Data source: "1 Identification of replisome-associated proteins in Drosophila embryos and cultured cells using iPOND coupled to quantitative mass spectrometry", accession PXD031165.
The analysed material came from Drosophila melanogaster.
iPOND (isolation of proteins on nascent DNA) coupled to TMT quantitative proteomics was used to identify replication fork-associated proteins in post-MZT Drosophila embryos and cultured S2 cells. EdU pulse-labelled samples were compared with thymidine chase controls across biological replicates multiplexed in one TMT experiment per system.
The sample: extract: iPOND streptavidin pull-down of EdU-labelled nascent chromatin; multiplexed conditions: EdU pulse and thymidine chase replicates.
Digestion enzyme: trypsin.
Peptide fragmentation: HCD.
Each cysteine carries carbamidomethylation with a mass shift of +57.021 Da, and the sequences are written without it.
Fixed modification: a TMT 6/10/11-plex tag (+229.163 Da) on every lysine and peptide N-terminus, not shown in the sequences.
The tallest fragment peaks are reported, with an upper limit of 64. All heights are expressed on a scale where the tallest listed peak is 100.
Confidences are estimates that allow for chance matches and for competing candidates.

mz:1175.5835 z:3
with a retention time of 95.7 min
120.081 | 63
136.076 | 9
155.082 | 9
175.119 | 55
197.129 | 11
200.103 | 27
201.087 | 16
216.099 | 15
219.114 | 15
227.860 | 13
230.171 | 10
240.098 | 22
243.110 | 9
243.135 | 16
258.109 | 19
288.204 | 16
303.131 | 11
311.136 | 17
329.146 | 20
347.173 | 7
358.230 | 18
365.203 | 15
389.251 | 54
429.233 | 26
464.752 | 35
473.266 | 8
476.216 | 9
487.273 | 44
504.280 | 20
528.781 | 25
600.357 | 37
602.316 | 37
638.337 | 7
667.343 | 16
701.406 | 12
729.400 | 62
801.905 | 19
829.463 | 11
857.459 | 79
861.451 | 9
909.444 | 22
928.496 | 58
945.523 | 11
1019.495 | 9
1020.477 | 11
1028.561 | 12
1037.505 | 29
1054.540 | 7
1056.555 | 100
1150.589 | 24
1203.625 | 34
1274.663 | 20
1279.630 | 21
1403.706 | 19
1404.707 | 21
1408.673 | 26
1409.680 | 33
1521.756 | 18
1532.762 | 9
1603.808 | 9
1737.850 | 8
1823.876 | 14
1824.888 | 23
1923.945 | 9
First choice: QELEQAQFAEQAVSSQIEEIQNQYDTLR (confidence 0.99)
PTMs: only the fixed ones
Elemental formula: C148[13C]4H239N40[15N]O55
Precursor mass error: +0.5 ppm
Share of listed intensity explained: 82%
Bond coverage: 22 of 27
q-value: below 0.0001
From protein: Structural maintenance of chromosomes protein (glu, Q9U6I2)
Residues: 882-909
Precursor neutral mass: 3523.729 Da
Stretches of unproven order: Q11-V13, S14-Q16, N22-Q23
Interpreted peaks:
120.081 | 63 immonium F
136.076 | 9 immonium Y
155.082 | 9 ?
175.119 | 55 y1
197.129 | 11 ?
200.103 | 27 internal-QA
201.087 | 16 internal-AE
216.099 | 15 internal-SQ
219.114 | 15 internal-FA
227.860 | 13 ?
230.171 | 10 tag ion
240.098 | 22 internal-EQ-H2O
243.110 | 9 internal-QN
243.135 | 16 internal-EL
258.109 | 19 internal-EQ
288.204 | 16 y2
303.131 | 11 internal-SSQ
311.136 | 17 internal-EQA-H2O
329.146 | 20 internal-EQA
347.173 | 7 internal-AQF
358.230 | 18 b1
365.203 | 15 ?
389.251 | 54 y3
429.233 | 26 ?
464.752 | 35 ?
473.266 | 8 ?
476.216 | 9 internal-QFAE
487.273 | 44 b2
504.280 | 20 y4
528.781 | 25 ?
600.357 | 37 b3
602.316 | 37 ?
638.337 | 7 ?
667.343 | 16 y5
701.406 | 12 a4
729.400 | 62 b4
801.905 | 19 ?
829.463 | 11 a5
857.459 | 79 b5
861.451 | 9 ?
909.444 | 22 y7
928.496 | 58 b6
945.523 | 11 ?
1019.495 | 9 y8-H2O
1020.477 | 11 y8-NH3
1028.561 | 12 a7
1037.505 | 29 y8
1054.540 | 7 ?
1056.555 | 100 b7
1150.589 | 24 y9
1203.625 | 34 b8
1274.663 | 20 b9
1279.630 | 21 y10
1403.706 | 19 b10
1404.707 | 21 b10 isotope
1408.673 | 26 y11
1409.680 | 33 y11 isotope
1521.756 | 18 y12
1532.762 | 9 ?
1603.808 | 9 ?
1737.850 | 8 ?
1823.876 | 14 y15
1824.888 | 23 y15 isotope
1923.945 | 9 ?